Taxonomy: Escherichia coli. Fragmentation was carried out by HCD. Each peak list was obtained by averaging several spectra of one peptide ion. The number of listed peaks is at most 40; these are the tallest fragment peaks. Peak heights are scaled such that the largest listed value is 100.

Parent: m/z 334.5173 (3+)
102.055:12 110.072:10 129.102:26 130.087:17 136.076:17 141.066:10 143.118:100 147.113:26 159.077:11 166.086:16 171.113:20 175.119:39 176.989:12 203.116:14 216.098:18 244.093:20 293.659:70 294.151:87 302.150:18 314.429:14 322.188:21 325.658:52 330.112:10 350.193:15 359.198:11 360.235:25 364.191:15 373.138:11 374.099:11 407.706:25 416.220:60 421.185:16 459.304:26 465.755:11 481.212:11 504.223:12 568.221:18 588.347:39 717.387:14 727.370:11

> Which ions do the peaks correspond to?
102.055 = immonium E; 143.118 = a2; 171.113 = b2; 175.119 = y1; 350.193 = y6-H2O 2+; 359.198 = y6 2+; 360.235 = y3; 373.138 = int(NEE); 407.706 = y7-NH3 2+; 416.220 = y7 2+; 459.304 = y4; 465.755 = y8 2+; 588.347 = y5; 717.387 = y6

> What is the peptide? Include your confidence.
AVNEEVGKR - 99%

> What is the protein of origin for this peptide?
Galactarate dehydratase (L-threo-forming) (garD, P39829), residues 336 to 344.

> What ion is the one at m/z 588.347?
What appears at m/z 588.347 is y5, namely the last 5 residues (EVGKR), charge 1+.

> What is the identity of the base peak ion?
The identity of the m/z 143.118 peak is a2: the first 2 residues (AV), charge 1+, minus CO.